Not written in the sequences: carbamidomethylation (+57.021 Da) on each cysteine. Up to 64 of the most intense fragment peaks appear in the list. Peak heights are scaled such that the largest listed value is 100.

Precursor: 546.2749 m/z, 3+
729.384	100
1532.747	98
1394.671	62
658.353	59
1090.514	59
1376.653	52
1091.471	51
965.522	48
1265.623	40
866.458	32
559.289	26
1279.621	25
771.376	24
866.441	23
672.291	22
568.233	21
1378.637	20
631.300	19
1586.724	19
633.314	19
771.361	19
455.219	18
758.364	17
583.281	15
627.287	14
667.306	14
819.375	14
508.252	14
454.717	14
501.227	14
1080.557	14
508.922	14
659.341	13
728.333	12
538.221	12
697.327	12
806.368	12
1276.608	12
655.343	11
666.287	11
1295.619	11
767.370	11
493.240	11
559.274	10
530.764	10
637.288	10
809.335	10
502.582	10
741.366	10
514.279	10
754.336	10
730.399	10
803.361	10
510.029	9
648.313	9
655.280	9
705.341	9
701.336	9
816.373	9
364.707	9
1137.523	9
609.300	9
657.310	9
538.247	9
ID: NKQ(deam)NADVHAVSNNPK
Confidence in the match: more likely than not, 70%
Lower-ranked matches: N(deam)KQNADVHAVSNNPK, less likely, 25%
Localization is not certain.
Precursor neutral mass: 1635.803 Da
Peak annotations, taking the likeliest candidate: 729.384 = y7 | 1394.671 = y13 | 658.353 = y6 | 1376.653 = y13-18 | 965.522 = y9 | 1265.623 = y12 | 559.289 = y5 | 1279.621 = b12 | 866.441 = y8 | 672.291 = b6 | 631.300 = b12-18^2+ | 633.314 = y12^2+ | 771.361 = b7 | 455.219 = y4-17 | 583.281 = b11^2+ | 454.717 = b8^2+ | 1080.557 = y10 | 697.327 = b13^2+ | 530.764 = b10-18^2+ | 754.336 = b7-17 | 655.280 = b6-17

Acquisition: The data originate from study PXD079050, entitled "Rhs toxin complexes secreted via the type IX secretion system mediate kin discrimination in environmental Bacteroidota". Material from Chryseobacterium nematophagum was analysed. The proteins underwent trypsin digestion. Spectra were acquired on timsTOF HT.